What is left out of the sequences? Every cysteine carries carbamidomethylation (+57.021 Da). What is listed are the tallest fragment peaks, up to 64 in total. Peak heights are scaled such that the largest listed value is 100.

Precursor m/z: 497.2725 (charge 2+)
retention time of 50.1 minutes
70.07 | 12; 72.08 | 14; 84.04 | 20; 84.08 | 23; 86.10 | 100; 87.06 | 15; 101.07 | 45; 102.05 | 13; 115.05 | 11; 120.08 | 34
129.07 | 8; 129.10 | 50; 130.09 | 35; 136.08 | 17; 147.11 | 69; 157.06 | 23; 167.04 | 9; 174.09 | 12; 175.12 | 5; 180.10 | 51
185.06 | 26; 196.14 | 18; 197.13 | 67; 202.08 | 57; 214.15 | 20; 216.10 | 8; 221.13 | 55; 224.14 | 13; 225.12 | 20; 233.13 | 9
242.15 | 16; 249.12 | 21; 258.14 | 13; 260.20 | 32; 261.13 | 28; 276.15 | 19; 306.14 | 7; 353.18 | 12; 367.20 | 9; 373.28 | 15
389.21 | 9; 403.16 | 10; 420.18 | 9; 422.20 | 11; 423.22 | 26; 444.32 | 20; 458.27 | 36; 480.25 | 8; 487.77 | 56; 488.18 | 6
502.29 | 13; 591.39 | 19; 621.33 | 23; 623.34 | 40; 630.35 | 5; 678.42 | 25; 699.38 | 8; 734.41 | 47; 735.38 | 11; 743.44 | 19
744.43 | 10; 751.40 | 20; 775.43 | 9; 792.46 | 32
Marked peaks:
- 84.08: immonium K-NH3
- 86.10: immonium L/I
- 87.06: immonium N
- 120.08: immonium F
- 129.10: y(1)-H2O
- 130.09: y(1)-NH3
- 147.11: y(1)
- 174.09: a(2)
- 185.06: b(2)-NH3
- 202.08: b(2)
- 260.20: y(2)
- 306.14: SFA internal
- 373.28: y(3)
- 403.16: b(4)
- 420.18: NSFA internal
- 444.32: y(4)
- 591.39: y(5)
- 678.42: y(6)
- 775.43: y(7)-NH3
- 792.46: y(7)
Interpretation: SNNSFALLK
Confidence in the match: 0.99
Mods: none
Elemental formula: C44H72N12O14
Theoretical neutral mass: 992.5291 Da
Precursor error: +1.4 ppm
Share of listed intensity explained: 40%
Observed mass: 992.530 Da
Order taken from the database: S1-N2

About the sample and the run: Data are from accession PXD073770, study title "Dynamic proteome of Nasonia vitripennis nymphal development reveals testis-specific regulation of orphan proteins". Organism(s): Nasonia vitripennis. The protease here was trypsin. Data were collected on Q Exactive HF.